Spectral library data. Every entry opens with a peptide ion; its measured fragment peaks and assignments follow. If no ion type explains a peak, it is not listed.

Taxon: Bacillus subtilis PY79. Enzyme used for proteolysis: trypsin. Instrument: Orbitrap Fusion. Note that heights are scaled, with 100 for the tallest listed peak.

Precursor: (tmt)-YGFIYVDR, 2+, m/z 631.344
(120.081, 14) immonium F,
(136.076, 28) immonium Y,
(175.120, 47) y1,
(230.171, 100) intact tag,
(273.121, 7) y2-NH3,
(365.240, 7) a1,
(393.235, 7) b1,
(450.257, 11) b2,
(552.281, 6) y4,
(569.331, 11) a3,
(597.326, 36) b3,
(682.416, 7) a4,
(710.410, 32) b4,
(845.478, 7) a5,
(869.454, 13) y7,
(873.474, 17) b5
Match confidence: firm, 99%